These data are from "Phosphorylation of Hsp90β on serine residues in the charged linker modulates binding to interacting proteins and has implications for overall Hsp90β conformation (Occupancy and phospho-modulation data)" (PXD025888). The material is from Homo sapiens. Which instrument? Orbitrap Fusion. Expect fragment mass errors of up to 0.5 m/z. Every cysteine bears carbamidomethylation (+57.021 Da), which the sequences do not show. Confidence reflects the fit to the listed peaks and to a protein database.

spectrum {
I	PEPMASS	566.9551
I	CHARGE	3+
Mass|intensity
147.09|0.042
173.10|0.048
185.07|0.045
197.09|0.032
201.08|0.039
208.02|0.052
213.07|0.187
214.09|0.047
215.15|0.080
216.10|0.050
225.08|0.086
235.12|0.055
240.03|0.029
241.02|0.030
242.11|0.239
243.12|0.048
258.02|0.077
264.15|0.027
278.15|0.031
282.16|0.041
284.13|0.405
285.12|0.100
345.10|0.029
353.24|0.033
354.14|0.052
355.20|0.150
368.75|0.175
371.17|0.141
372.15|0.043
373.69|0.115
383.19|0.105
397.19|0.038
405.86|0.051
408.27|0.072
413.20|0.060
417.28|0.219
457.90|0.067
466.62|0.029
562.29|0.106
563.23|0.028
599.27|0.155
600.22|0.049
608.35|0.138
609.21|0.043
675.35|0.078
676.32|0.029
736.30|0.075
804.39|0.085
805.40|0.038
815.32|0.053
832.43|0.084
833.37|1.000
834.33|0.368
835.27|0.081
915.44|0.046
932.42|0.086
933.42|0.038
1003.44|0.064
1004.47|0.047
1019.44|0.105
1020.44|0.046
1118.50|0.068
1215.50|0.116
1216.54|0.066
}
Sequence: LQELPDAVPHGEMPR[Label:13C(6)15N(4)]
Certainty: 99%
Chemical formula: C67[13C]6H117N17[15N]4O23S; Calculated monoisotopic mass: 1697.8435 Da; Share of listed intensity explained: 59%; Bond coverage: 12 of 14; Order taken from the database: L1-Q2, G11-E12
Explained peaks: {"y1": 185.07, "b2-NH3": 225.08, "b2": 242.11, "y2-H2O": 264.15, "y2": 282.16, "b3-H2O": 353.24, "b3-NH3": 354.14, "y6^2": 368.75, "b3": 371.17, "b3 M+1": 372.15, "y10^3": 373.69, "y3": 413.20, "y7^2": 417.28, "y8^2": 466.62, "y5": 599.27, "y5 M+1": 600.22, "y11^2": 608.35, "y6": 736.30, "y7-H2O": 815.32, "y7": 833.37, "y7 M+1": 834.33, "y8-NH3": 915.44, "y8": 932.42, "y8 M+1": 933.42, "y9": 1003.44, "y9 M+1": 1004.47, "y10": 1118.50, "y11": 1215.50, "y11 M+1": 1216.54}